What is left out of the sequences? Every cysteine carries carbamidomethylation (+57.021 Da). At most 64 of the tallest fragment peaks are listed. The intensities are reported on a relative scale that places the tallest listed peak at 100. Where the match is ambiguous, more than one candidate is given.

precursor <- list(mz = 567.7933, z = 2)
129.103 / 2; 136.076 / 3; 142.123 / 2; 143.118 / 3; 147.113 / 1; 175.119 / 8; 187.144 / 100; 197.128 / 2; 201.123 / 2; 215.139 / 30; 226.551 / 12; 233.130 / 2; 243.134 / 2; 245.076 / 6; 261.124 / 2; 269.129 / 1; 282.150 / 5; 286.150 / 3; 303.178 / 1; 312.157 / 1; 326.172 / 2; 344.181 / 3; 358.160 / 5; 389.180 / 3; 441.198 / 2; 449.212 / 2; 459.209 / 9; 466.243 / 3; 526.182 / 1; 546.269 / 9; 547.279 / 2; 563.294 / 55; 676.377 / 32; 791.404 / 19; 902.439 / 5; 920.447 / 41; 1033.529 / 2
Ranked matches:
1. TLEDIPYQR - high
Modifications: none | Theoretical neutral mass: 1133.5717 Da | Mass error: +0.3 ppm | Backbone bonds with an ion: 8 of 8 | Precursor neutral mass: 1133.572 Da | Residues the ladder does not order: none
Ion assignments:
* 136.076 = immonium Y
* 175.119 = y1
* 187.144 = a2
* 197.128 = b2-H2O
* 215.139 = b2
* 233.130 = int(PY-CO)
* 243.134 = int(LE)
* 245.076 = int(ED)
* 261.124 = int(PY)
* 282.150 = y4++
* 286.150 = y2-NH3
* 303.178 = y2
* 326.172 = b3-H2O
* 344.181 = b3
* 358.160 = int(LED)
* 389.180 = int(PYQ)
* 441.198 = b4-H2O
* 449.212 = y3-NH3
* 459.209 = b4
* 466.243 = y3
* 546.269 = y4-NH3
* 563.294 = y4
* 676.377 = y5
* 791.404 = y6
* 902.439 = y7-H2O
* 920.447 = y7
* 1033.529 = y8

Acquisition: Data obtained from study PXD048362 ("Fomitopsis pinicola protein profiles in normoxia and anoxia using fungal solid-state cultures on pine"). Material from Fomitopsis pinicola was analysed. Peptides were generated by digestion with trypsin. Source instrument: Orbitrap Exploris 480.